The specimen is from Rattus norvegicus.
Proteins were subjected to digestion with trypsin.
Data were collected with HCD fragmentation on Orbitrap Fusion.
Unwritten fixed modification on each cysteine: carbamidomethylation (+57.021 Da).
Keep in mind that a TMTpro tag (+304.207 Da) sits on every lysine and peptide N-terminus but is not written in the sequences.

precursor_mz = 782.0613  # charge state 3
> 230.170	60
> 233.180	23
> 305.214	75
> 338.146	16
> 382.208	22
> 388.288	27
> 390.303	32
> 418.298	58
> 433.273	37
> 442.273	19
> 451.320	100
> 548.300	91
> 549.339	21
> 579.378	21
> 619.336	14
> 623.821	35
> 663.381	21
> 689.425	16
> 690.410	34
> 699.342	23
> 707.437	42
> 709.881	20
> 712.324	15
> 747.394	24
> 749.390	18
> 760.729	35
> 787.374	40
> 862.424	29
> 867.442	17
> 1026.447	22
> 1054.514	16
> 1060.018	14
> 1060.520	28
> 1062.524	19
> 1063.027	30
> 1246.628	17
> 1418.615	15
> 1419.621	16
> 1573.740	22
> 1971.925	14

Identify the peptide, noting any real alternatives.
QDAQDRLDEM(ox)DQQK
Confidence in the match: confident

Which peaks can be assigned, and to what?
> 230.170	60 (?)
> 233.180	23 (?)
> 305.214	75 (cleaved tag)
> 338.146	16 (?)
> 382.208	22 (?)
> 388.288	27 (?)
> 390.303	32 (?)
> 418.298	58 (?)
> 433.273	37 (b1)
> 442.273	19 (?)
> 451.320	100 (y1)
> 548.300	91 (b2)
> 549.339	21 (?)
> 579.378	21 (y2)
> 619.336	14 (b3)
> 623.821	35 (b8++)
> 663.381	21 (?)
> 689.425	16 (y3-H2O)
> 690.410	34 (y3-NH3)
> 699.342	23 (?)
> 707.437	42 (y3)
> 709.881	20 (?)
> 712.324	15 (?)
> 747.394	24 (b4)
> 749.390	18 (?)
> 760.729	35 (prec-CH4SO+++)
> 787.374	40 (?)
> 862.424	29 (b5)
> 867.442	17 (?)
> 1026.447	22 (?)
> 1054.514	16 (?)
> 1060.018	14 (?)
> 1060.520	28 (?)
> 1062.524	19 (?)
> 1063.027	30 (?)
> 1246.628	17 (b8)
> 1418.615	15 (?)
> 1419.621	16 (?)
> 1573.740	22 (b11-CH4SO)
> 1971.925	14 (?)

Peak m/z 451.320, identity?
Peak m/z 451.320 -> y1: the last residue (K), charge 1+.